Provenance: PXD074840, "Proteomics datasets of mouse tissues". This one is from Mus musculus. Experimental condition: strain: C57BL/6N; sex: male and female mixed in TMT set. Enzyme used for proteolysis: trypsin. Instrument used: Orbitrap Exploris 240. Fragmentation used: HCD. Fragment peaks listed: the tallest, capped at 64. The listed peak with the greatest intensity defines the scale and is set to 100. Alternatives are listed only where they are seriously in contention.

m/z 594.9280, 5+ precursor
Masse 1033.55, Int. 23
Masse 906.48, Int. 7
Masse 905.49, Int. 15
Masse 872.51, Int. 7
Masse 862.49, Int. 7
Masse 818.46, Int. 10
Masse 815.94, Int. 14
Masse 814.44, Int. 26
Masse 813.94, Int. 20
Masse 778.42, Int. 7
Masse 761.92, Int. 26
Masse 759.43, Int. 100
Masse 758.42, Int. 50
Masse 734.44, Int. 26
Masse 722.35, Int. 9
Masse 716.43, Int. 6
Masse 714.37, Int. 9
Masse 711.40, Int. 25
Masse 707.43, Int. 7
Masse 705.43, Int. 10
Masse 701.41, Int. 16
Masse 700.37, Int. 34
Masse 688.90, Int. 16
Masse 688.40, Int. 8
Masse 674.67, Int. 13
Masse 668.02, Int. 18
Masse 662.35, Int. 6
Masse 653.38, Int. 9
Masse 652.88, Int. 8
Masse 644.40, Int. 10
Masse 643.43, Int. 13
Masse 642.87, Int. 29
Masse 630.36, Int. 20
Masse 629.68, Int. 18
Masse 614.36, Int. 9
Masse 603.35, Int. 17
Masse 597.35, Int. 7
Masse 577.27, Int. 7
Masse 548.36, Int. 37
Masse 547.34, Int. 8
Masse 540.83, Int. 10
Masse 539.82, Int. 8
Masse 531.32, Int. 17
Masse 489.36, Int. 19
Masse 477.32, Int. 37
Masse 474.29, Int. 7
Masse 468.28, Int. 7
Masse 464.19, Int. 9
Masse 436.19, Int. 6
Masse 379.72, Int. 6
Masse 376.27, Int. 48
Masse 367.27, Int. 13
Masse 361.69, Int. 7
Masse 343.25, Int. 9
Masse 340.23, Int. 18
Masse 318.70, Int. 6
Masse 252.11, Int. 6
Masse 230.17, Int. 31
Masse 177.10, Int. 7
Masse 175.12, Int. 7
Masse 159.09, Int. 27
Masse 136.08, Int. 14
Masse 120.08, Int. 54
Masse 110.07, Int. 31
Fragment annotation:
m/z 376.27: y1
m/z 367.27: y2++
m/z 540.83: y5++
m/z 614.36: y6++
m/z 642.87: y7++
m/z 711.40: y8++
m/z 761.92: y9++
m/z 818.46: y10++
m/z 629.68: y13+++
m/z 668.02: y14+++
m/z 700.37: y15+++
m/z 343.25: b1
m/z 474.29: b2
m/z 531.32: b3
m/z 644.40: b4
m/z 759.43: b5
m/z 872.51: b6
m/z 674.67: b17+++
m/z 252.11: int(GGH)
m/z 464.19: int(PDGGH)
m/z 577.27: int(PDGGHL)
m/z 110.07: imm(H)
m/z 120.08: imm(F)
m/z 230.17: intact tag
Proposed sequence: (+229.16)-IMGLDLPDGGHLTHGFMTDK(+229.16)K(+229.16)
Chance of being right: 99%
PTMs: a TMT 6/10/11-plex tag on the N-terminus, a TMT 6/10/11-plex tag on K20 and a TMT 6/10/11-plex tag on K21; Elemental formula: C124[13C]12H219N30[15N]3O36S2; Theoretical neutral mass: 2969.6076 Da; Explained intensity: 49%; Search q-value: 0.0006; Species: Mus musculus; Residues whose order the peaks leave open: G9-H11, T18-D19